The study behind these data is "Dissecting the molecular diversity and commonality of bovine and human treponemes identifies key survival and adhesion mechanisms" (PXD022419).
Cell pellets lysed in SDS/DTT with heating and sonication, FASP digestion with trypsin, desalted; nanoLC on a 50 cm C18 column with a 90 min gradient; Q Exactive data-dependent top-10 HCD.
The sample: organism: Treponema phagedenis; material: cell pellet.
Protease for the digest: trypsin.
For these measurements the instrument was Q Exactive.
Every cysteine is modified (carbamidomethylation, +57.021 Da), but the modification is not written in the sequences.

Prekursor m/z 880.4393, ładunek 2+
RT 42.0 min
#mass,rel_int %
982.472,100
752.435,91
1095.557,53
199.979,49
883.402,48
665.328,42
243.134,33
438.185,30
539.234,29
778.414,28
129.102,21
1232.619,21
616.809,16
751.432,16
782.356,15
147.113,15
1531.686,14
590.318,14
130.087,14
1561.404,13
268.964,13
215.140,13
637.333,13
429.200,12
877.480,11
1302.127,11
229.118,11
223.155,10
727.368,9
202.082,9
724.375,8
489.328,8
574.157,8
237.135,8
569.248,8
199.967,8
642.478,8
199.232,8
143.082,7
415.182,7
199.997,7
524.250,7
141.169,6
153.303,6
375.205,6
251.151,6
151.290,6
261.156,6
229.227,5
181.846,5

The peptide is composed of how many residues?
It has 16 residues.

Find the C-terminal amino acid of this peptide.
Lysine (K)

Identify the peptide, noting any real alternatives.
IEGEVHIVTGSVTCMK
ID confidence: 99%

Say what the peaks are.
129.10 [y1-H2O]; 130.09 [y1-NH3]; 147.11 [y1]; 215.14 [a2]; 223.16 [int HI-CO]; 229.12 [int EV]; 237.14 [int VH]; 243.13 [b2]; 251.15 [int HI]; 415.18 [int EGEV]; 429.20 [b4]; 438.19 [y3]; 539.23 [y4]; 616.81 [y11++]; 637.33 [a6]; 665.33 [b6]; 778.41 [b7]; 782.36 [y7]; 877.48 [b8]; 883.40 [y8]; 982.47 [y9]; 1095.56 [y10]; 1232.62 [y11]

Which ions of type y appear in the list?
y1, y3, y4, y7, y8, y9, y10 and y11.

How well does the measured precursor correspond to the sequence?
Theory gives m/z 880.4395; the error is then -0.2 ppm.

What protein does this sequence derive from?
Cell division protein FtsA (ftsA, A0A0B7GTF3, Treponema phagedenis), residues 154 to 169.